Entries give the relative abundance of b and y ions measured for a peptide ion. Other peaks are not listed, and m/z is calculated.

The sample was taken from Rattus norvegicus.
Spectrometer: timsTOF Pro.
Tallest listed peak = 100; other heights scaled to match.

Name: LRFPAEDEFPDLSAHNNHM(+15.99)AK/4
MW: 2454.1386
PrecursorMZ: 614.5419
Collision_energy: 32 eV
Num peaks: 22
270.192 31 b2+
357.700 46 b6++
415.214 30 b7++
417.261 32 b3+
434.198 37 y7++
479.735 45 b8++
513.233 20 y9++
553.269 27 b9++
569.775 22 y10++
585.351 41 b5+
627.288 30 y11++
675.815 100 y12++
714.393 46 b6+
749.349 51 y13++
829.420 31 b7+
871.384 53 y15++
938.426 21 y8+
958.463 63 b8+
1025.458 12 y9+
1105.531 11 b9+
1138.542 15 y10+
1350.622 12 y12+

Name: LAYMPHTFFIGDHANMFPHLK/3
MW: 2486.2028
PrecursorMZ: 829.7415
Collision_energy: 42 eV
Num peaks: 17
260.197 86 y2+
348.192 95 b3+
494.309 93 y4+
690.348 53 y12++
763.882 16 y13++
814.392 66 b7+
837.417 36 y14++
886.460 71 y7+
956.470 97 y16++
957.497 55 y8+
1004.996 10 y17++
1070.516 43 y18++
1114.514 69 b19++
1152.048 61 y19++
1187.567 100 y20++
1221.613 57 b10+
1393.661 30 b12+

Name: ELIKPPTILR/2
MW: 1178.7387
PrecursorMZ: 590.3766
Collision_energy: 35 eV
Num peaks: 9
243.134 80 b2+
356.218 100 b3+
484.313 40 b4+
581.366 70 b5+
599.388 94 y5+
678.419 47 b6+
696.440 79 y6+
824.535 37 y7+
937.619 98 y8+

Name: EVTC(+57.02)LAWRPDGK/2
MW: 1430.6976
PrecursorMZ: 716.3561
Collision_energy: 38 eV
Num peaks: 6
416.214 100 y4+
572.315 14 y5+
758.394 85 y6+
829.432 35 y7+
942.516 99 y8+
1016.498 55 b8+